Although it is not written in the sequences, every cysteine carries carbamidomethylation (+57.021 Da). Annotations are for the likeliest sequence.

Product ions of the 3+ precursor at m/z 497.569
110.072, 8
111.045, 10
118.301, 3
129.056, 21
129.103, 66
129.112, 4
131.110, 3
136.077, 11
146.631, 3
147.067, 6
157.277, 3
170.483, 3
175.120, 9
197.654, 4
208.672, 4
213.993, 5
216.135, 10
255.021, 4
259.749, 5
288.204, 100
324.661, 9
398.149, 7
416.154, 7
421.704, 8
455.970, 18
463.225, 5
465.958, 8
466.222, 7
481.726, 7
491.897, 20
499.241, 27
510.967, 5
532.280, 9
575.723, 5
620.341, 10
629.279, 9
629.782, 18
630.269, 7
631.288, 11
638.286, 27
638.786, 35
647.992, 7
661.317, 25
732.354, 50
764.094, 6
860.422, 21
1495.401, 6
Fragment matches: [(175.12, "y1"), (288.20, "y2"), (532.28, "y4"), (661.32, "y5"), (732.35, "y6"), (860.42, "y7"), (499.24, "y8^2"), (638.29, "y10^2"), (216.14, "b2"), (631.29, "b5"), (421.70, "y7-18^2"), (629.28, "y10-18^2"), (491.90, "prec-17^3"), (110.07, "Imm-H"), (136.08, "Imm-Y"), (638.79, "y10^2 isotope")]
Proposed peptides:
* SKYDHQAEEDLR (99%)
Modifications: none
Formula: C62H95N19O24
Share of listed intensity explained: 58%
Cleavages seen: 8 of 11
Protein: Calponin-3 (CNN3, Q15417)
Protein positions: 22-33
Organism: Homo sapiens

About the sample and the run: Taxon: Homo sapiens. The fragmentation method was HCD.